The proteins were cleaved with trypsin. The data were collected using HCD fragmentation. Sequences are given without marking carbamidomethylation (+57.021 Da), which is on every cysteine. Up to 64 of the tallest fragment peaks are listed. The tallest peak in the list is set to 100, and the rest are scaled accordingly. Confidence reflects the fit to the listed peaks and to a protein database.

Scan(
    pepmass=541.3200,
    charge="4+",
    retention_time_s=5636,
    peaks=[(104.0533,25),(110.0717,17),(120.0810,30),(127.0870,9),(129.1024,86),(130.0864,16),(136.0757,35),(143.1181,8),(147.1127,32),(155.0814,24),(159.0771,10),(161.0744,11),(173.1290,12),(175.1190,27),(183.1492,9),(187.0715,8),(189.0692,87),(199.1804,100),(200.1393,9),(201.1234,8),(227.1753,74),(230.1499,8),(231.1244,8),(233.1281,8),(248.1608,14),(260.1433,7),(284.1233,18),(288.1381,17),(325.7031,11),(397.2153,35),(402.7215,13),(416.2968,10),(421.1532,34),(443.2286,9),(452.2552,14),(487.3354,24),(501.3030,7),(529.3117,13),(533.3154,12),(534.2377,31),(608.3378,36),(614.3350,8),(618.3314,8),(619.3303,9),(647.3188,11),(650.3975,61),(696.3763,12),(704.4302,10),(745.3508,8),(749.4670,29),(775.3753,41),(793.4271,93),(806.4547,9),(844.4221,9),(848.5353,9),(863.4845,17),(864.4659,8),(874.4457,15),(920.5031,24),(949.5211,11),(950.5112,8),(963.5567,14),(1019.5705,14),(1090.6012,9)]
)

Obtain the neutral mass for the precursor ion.
2161.251 Da, from (m/z − 1.00728) × 4.

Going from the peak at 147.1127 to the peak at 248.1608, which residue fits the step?
Taking the difference yields 101.0481, in agreement with threonine (T), residue mass 101.0477.

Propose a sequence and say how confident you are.
LLLPGELAKHAVSEGTKAVTK
Chance of being right: 99%

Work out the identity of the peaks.
y1 at 147.1127, y2 at 248.1608, y7 at 704.4302, y9 at 920.5031, y10 at 1019.5705, y11 at 1090.6012, y12++ at 614.3350, y17++ at 863.4845, y18+++ at 608.3378, b2 at 227.1753, y1-H2O at 129.1024, y1-NH3 at 130.0864, y2-H2O at 230.1499, y4-NH3++ at 201.1234, a2 at 199.1804, internal PGE at 284.1233, Imm-H at 110.0717

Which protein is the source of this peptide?
Histone H2B type 3-B (H2BC26, Q8N257), residues 101 to 121; it is shared, with other genes numbering 15.